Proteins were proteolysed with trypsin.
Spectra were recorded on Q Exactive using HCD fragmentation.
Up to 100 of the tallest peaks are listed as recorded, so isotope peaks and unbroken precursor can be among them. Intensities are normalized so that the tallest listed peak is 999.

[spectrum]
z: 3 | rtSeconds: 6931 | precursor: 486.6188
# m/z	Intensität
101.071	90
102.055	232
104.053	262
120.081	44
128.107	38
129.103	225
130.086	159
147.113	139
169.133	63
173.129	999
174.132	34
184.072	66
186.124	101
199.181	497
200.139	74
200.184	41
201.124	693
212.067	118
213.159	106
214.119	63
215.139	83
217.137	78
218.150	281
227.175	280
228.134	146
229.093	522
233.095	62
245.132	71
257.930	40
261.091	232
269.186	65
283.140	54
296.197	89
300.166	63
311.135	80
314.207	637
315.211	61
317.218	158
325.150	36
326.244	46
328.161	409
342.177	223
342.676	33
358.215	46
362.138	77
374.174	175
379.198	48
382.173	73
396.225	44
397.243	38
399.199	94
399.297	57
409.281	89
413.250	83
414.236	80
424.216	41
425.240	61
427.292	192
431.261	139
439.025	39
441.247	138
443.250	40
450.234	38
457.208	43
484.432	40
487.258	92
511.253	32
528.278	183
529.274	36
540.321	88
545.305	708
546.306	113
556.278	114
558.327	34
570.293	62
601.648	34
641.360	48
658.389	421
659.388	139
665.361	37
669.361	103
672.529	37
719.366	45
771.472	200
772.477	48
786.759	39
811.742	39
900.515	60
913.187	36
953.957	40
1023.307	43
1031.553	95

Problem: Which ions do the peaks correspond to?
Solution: imm. E = 102.055, imm. M = 104.053, y1-H2O = 129.103, y1-NH3 = 130.086, y1 = 147.113, a2 = 173.129, a2 13C = 174.132, internal NV-CO = 186.124, internal LI-CO = 199.181, y2-H2O = 200.139, internal LI-CO 13C = 200.184, b2 = 201.124, internal VL = 213.159, internal NV = 214.119, internal IM-CO = 217.137, y2 = 218.150, internal LI = 227.175, internal IN = 228.134, internal NN = 229.093, internal ME-CO = 233.095, internal IM = 245.132, internal ME = 261.091, b3-H2O = 296.197, b3 = 314.207, b3 13C = 315.211, y3 = 317.218, internal VLI = 326.244, internal NNV = 328.161, internal INN = 342.177, internal LIM = 358.215, internal IME = 374.174, internal NNVA = 399.199, a4 = 399.297, b4-H2O = 409.281, y4-H2O = 413.250, y4-NH3 = 414.236, b4 = 427.292, y4 = 431.261, internal INNV = 441.247, internal LIME = 487.258, y5-NH3 = 528.278, b5-H2O = 540.321, y5 = 545.305, y5 13C = 546.306, b5 = 558.327, y6-NH3 = 641.360, y6 = 658.389, y6 13C = 659.388, b6-H2O = 669.361, y7 = 771.472, y7 13C = 772.477, y8 = 900.515, y9 = 1031.553

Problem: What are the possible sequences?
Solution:
#1 TVLIMELINNVAK: 0.99

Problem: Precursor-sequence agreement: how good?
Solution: By calculation the m/z is 486.6181, which means an error of +1.5 ppm.

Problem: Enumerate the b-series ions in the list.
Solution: b2, b3, b4 and b5.